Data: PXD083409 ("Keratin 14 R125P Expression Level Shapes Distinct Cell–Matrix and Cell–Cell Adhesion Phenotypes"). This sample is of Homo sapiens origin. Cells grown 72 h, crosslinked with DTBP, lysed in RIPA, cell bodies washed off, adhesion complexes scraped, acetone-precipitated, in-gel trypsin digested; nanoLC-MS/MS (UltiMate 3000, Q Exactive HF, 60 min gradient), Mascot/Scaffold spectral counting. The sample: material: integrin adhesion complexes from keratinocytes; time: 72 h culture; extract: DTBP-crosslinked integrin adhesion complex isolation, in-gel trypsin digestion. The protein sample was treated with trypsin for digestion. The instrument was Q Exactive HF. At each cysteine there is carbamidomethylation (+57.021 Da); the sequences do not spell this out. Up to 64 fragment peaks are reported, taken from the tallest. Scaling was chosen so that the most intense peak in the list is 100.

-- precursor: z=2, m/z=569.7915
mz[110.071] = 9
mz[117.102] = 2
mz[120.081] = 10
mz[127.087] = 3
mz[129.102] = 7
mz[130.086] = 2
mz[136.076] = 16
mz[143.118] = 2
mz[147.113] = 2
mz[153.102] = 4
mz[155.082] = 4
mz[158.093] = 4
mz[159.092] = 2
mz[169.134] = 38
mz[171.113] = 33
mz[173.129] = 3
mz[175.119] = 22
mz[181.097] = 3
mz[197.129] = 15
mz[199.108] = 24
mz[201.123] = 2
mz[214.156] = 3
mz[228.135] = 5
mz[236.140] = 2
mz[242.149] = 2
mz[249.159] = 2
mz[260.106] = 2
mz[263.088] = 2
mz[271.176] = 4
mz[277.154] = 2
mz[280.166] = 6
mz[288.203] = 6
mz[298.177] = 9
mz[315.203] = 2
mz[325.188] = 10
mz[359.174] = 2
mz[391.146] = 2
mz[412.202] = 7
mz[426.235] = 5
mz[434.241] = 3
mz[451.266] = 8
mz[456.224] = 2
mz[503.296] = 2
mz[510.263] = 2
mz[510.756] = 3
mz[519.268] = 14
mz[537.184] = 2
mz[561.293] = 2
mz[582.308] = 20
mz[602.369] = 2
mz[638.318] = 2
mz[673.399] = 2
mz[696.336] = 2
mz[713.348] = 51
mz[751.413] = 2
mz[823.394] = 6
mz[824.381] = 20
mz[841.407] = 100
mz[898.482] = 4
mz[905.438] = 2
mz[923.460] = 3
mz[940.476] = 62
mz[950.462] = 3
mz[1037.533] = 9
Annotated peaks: {"136.076": "imm(Y)", "158.093": "y1-NH3", "169.134": "PV-CO internal", "171.113": "a2", "175.119": "y1", "181.097": "b2-H2O", "197.129": "PV internal", "199.108": "b2", "228.135": "VQ internal", "249.159": "YL-CO internal", "260.106": "QM internal", "263.088": "MM internal", "271.176": "y2-NH3", "277.154": "YL internal", "280.166": "b3-H2O", "288.203": "y2", "298.177": "b3", "325.188": "PVQ internal", "359.174": "VQM internal", "391.146": "QMM internal", "426.235": "b4", "434.241": "y3-NH3", "451.266": "y3", "510.756": "y8-NH3 2+", "519.268": "y8 2+", "582.308": "y4", "713.348": "y5", "824.381": "y6-NH3", "841.407": "y6", "940.476": "y7", "1037.533": "y8"}
Top hit: TPVQMMYLR
Certainty: firm
Modified residues: none
Matched intensity: 83%
Backbone bonds with an ion: 8 of 8
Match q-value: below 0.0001
Taxon: Homo sapiens
Measured neutral mass: 1137.568 Da
Order taken from the database: none